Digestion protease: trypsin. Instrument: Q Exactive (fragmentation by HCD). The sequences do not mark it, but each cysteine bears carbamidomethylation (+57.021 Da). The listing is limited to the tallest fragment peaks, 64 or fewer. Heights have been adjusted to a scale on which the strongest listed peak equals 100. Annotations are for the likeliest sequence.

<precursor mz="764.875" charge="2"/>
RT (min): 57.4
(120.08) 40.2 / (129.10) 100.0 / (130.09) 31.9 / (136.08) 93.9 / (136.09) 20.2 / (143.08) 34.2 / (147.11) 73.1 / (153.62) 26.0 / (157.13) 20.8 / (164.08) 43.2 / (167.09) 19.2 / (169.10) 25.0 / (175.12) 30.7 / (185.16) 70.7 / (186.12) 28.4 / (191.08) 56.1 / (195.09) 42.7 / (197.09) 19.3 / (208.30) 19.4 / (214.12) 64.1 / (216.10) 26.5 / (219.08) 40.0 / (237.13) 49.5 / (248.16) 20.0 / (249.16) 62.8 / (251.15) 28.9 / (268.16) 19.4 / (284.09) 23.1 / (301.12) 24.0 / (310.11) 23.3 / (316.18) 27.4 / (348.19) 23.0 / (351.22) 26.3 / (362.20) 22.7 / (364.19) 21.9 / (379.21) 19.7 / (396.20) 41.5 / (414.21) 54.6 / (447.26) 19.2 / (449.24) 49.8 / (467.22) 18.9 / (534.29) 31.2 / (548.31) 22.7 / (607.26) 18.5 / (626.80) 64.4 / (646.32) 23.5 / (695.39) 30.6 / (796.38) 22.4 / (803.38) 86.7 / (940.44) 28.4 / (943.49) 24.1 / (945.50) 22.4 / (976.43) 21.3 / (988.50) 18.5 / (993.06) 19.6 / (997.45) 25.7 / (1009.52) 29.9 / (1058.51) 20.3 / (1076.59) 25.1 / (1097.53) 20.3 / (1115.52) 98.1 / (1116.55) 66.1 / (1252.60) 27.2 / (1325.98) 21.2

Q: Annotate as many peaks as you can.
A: y1-H2O at 129.10; y11 at 1115.52; imm. Y at 136.08; y1 at 147.11; y12++ at 626.80; a2 at 249.16; b3 at 414.21; y5 at 449.24; b3-H2O at 396.20; imm. F at 120.08; y1-NH3 at 130.09; y12 at 1252.60; int(GGT) at 216.10; y9 at 943.49; int(HGN[Deamidated]) at 310.11; y7++ at 348.19; y6 at 548.31; y4 at 362.20; y11-H2O at 1097.53; y10 at 1058.51; y2 at 248.16

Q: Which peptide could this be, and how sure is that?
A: YIHGN[Deamidated]TFFVSGGTK, probability 98%

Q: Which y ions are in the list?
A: y1, y2, y4, y5, y6, y7, y9, y10, y11 and y12.

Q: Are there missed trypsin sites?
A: No missed cleavages.